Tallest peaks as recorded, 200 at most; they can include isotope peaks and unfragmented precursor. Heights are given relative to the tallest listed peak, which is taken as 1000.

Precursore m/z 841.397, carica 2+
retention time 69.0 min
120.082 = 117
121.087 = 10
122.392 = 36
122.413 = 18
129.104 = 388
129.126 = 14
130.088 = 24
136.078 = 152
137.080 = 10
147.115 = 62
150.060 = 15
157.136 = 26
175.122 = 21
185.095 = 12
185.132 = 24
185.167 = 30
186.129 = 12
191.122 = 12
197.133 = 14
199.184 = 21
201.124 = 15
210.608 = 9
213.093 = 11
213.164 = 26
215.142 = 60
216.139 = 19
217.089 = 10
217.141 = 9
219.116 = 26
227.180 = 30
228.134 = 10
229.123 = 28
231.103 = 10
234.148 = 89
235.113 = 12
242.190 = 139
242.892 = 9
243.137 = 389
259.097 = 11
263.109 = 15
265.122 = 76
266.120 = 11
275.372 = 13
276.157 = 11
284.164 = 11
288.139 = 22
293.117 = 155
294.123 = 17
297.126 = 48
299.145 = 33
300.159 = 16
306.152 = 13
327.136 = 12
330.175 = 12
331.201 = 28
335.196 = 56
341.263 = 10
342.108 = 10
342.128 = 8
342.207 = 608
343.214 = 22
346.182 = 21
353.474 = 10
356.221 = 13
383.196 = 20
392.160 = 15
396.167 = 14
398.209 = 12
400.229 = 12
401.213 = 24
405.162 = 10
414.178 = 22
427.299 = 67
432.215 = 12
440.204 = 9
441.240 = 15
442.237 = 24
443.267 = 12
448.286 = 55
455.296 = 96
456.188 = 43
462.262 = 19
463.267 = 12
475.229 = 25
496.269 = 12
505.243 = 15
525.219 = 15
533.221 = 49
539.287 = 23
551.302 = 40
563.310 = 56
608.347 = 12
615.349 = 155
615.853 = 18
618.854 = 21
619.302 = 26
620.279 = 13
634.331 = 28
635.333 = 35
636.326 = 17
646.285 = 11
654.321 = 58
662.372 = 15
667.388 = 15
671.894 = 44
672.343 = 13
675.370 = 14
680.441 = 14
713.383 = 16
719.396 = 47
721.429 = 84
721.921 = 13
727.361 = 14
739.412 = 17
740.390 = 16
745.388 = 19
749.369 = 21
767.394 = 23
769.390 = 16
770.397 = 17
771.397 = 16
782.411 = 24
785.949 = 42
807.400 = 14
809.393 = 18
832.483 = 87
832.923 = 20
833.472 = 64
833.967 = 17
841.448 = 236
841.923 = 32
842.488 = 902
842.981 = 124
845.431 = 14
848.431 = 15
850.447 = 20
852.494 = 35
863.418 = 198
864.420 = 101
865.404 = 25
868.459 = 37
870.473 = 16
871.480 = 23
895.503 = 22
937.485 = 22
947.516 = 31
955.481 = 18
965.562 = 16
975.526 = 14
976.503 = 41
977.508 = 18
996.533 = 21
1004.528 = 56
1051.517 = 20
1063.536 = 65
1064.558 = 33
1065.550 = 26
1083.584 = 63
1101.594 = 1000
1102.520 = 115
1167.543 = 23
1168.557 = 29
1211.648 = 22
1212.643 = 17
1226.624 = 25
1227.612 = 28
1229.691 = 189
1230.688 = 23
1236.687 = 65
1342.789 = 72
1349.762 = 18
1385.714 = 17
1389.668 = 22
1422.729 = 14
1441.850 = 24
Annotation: 147.115 is y1 +K | 234.148 is y2 +S | 331.201 is y3 +P | 863.418 is y7 | 432.215 is y7++ | 976.503 is y8 +L | 1063.536 is y9 +S | 1389.668 is y11 +YY | 293.117 is b2 +YE | 129.104 is y1-H2O | 130.088 is y1-NH3 | 216.139 is y2-H2O | 442.237 is y4-NH3 | 265.122 is a2 | 120.082 is immonium F | 136.078 is immonium Y | 121.087 is immonium F iso1 | 137.080 is immonium Y iso1 | 294.123 is b2 iso1 | 864.420 is y7 iso1 | 977.508 is y8 iso1
Best candidate: YEYYSLPFC(+57.02)QPSK, probability 85%
Monoisotopic mass: 1680.7494 Da | Intensity explained: 18% | Cleavages seen: 7 of 12 | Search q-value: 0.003 | Protein match: Transmembrane 9 superfamily member 4 (TM9SF4, Q92544) | Location: 56-68 | Measured neutral mass: 1680.779 Da | Peptide ends: one end was not made by the enzyme | Residues whose order the peaks leave open: Y1-E2, P7-Q10

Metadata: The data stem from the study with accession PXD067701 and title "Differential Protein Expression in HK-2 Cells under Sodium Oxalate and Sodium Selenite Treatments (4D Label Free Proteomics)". Biological source: Homo sapiens. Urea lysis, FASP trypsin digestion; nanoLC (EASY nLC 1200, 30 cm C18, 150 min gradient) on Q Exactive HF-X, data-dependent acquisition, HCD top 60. Recorded for this sample: strain: HK-2; material: cells; treatment: sodium oxalate. The protein sample was treated with trypsin for digestion. The technique used to fragment the peptides was HCD.